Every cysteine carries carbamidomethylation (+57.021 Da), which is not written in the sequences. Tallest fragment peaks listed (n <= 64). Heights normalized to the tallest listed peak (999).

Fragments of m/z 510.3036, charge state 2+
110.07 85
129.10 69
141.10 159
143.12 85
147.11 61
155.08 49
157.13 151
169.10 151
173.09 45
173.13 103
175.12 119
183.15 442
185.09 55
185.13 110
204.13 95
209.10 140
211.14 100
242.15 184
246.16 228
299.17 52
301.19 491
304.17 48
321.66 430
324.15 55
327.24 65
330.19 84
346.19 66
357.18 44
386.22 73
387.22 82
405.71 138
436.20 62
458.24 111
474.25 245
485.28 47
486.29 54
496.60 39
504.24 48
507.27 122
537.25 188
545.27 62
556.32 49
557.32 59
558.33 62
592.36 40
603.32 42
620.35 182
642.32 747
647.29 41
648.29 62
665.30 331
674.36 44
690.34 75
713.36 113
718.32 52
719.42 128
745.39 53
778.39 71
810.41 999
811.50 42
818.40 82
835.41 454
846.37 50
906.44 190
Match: HAIGQIVPGK (99%)
Modified residues: none | Elemental formula: C46H78N14O12 | Precursor mass error: +0.3 ppm | Intensity explained: 17% | Bonds covered: 6 of 9 | Neutral mass: 1018.593 Da | Specificity: one end was not made by the enzyme | Residues the ladder does not order: H1-A2, I3-Q5
Fragment assignments: 110.07 immonium H, 129.10 y1-H2O, 147.11 y1, 204.13 y2, 209.10 b2, 301.19 y3, 304.17 b3-H2O, 507.27 b5, 592.36 a6, 620.35 b6, 719.42 b7, 811.50 y8

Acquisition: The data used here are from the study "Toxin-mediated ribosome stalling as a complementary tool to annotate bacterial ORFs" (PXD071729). The sample material stems from Mycobacterium tuberculosis H37Rv. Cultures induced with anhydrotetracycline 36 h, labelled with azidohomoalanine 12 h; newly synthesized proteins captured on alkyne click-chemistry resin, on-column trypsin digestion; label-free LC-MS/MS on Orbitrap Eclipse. Enzyme used for proteolysis: trypsin. The spectra were recorded on Orbitrap Eclipse.